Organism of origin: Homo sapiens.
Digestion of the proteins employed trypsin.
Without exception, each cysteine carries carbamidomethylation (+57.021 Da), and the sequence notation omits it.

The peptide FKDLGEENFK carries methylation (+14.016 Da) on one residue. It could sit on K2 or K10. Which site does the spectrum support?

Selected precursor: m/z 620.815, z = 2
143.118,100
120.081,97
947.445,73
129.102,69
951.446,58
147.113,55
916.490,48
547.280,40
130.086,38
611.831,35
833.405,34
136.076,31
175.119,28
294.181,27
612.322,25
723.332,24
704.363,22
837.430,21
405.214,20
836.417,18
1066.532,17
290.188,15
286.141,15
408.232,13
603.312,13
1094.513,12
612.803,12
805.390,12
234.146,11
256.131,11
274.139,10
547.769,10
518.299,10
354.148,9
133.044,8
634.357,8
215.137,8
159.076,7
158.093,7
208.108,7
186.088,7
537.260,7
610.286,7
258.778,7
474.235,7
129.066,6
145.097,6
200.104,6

Compatible with y1 at 147.113, y2 at 294.181 and y8 at 951.446: K2. Not compatible: K10. It sits on K2: FK[+14.0157]DLGEENFK.

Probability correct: 90%
Labelled peaks: 120.081 [immonium F] | 947.445 [b8] | 129.102 [y1-H2O] | 951.446 [y8] | 147.113 [y1] | 547.280 [y9^2] | 130.086 [y1-NH3] | 833.405 [b7] | 294.181 [y2] | 723.332 [y6] | 704.363 [b6] | 405.214 [b3] | 836.417 [y7] | 290.188 [b2] | 286.141 [internal DLG] | 408.232 [y3] | 1094.513 [b9] | 547.769 [b9^2] | 518.299 [b4] | 537.260 [y4] | 474.235 [b8^2]